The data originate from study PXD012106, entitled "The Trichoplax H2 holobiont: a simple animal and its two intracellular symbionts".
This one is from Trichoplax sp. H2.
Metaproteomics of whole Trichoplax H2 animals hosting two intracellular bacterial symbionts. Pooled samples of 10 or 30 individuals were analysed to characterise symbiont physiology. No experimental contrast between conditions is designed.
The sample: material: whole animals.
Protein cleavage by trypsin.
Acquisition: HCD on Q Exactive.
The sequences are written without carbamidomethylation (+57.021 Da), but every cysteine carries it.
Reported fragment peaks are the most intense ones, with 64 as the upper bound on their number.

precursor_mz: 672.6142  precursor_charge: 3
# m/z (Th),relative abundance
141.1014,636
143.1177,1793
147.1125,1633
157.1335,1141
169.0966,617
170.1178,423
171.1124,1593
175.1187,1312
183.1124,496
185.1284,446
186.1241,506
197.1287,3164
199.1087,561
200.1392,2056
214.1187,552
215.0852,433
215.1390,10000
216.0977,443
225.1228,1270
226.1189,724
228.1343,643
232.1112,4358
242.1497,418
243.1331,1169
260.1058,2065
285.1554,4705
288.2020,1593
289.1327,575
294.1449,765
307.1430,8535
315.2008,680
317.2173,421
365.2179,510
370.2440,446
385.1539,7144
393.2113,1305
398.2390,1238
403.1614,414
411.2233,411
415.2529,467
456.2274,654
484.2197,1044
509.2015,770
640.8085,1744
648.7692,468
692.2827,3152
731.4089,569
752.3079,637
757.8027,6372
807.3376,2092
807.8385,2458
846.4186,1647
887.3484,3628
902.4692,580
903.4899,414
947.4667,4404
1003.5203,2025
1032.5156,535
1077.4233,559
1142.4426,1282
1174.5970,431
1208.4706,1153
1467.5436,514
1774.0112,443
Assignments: y1+ +K at 147.1125, y2+ +C at 307.1430, y4+ +SD at 509.2015, y6+ +GW at 752.3079, y11++ at 648.7692, y12++ +S at 692.2827, y13++ +M at 757.8027, y15++ +CV at 887.3484, b2+ +EI at 243.1331, b3+ +C at 403.1614, b7+ at 807.3376, y2-H2O+ at 289.1327, b2-H2O+ at 225.1228, b3-H2O+ at 385.1539, b4-H2O+ at 484.2197, a2+ at 215.1390, int. CV-CO at 232.1112, int. CV at 260.1058
Candidate peptides: {"EICVMSSERGDGWSDCK": "high"}
PTMs: only the fixed ones; Theoretical neutral mass: 2014.8183 Da; Share of listed intensity explained: 53%; Cleavages seen: 10 of 16; Protein: Death domain-containing protein (TRIADDRAFT_24276, B3RVS2); Protein positions: 134-150; Order not shown by the fragments: E1-I2, E8-D11, G12-W13, S14-D15